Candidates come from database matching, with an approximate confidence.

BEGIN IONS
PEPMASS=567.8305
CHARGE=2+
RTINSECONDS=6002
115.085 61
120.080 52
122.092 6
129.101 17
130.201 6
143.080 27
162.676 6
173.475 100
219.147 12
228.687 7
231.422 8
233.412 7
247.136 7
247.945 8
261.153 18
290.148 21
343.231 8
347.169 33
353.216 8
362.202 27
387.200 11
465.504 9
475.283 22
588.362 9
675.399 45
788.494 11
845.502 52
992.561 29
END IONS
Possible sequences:
- (carb)-VFGLSLITNK (high, 85%)
- other (very low, 15%)
Precursor mass error: +1.8 ppm
Share of listed intensity explained: 66%
Bonds covered: 8 of 9
Observed mass: 1133.646 Da
Annotated peaks:
* 261.153 = y2
* 362.202 = y3
* 475.283 = y4
* 588.362 = y5
* 675.399 = y6
* 845.502 = y8
* 992.561 = y9
* 143.080 = b1
* 290.148 = b2
* 347.169 = b3
* 129.101 = y1-H2O
* 115.085 = a1
* 120.080 = immonium F

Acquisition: Source organism: Labeo rohita. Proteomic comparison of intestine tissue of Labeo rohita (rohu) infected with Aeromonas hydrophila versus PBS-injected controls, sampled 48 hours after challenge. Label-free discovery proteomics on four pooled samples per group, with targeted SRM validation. The sample: material: intestine tissue; treatment: vehicle (PBS injection); time: 48 hours post infection. Digested with trypsin. Fragment spectra were generated by HCD and measured on Orbitrap Fusion.